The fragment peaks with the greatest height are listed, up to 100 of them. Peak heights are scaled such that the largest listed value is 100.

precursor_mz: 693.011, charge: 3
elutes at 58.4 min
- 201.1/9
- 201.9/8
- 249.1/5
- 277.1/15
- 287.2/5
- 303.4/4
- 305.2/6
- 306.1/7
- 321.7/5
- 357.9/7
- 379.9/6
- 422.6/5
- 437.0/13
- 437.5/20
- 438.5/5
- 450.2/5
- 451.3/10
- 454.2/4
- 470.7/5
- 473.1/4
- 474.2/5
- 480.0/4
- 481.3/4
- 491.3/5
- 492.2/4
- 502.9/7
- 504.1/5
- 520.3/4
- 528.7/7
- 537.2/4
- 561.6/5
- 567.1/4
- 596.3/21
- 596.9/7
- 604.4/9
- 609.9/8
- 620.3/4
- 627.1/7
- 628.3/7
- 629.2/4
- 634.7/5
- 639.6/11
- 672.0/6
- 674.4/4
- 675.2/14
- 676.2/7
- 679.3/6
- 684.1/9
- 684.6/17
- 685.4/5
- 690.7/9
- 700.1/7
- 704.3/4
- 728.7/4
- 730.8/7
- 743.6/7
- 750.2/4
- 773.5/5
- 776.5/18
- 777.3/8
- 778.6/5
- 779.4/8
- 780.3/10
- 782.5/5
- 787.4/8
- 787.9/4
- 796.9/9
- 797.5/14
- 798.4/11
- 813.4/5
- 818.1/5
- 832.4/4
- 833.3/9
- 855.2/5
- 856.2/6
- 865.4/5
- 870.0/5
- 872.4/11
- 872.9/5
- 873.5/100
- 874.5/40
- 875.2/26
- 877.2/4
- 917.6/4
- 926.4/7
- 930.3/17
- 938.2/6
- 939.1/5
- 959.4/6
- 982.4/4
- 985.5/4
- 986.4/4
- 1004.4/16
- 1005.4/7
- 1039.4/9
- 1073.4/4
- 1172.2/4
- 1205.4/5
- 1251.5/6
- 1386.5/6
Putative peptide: NSPKEQIFEMPTGGAAIMR
How sure: 0.99
Mods: none
Molecular formula: C89H145N25O28S2
Monoisotopic mass: 2076.0132 Da
Matched intensity: 35%
Bonds covered: 7 of 18
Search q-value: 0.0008
Order taken from the database: N1-Q6, F8-E9, G13-I17, M18-R19
Interpreted peaks: 306.1 is y2, 675.2 is y7, 776.5 is y8, 873.5 is y9, 437.5 is y9++, 1004.4 is y10, 502.9 is y10++, 684.1 is b6, 797.5 is b7, 1073.4 is b9, 537.2 is b9++, 779.4 is b7-H2O, 780.3 is b7-NH3, 676.2 is y7 M+1, 777.3 is y8 M+1, 874.5 is y9 M+1, 1005.4 is y10 M+1

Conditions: Source species: Arabidopsis thaliana. Sample conditions: genotype: DCS5 overexpression (YFP tag); treatment: immunoprecipitation bait DCS5 (YFP tag). Protease used: trypsin. Spectra from Orbitrap Fusion, fragmentation method HCD. Fragments were measured at unit resolution, so match them within 0.5 m/z.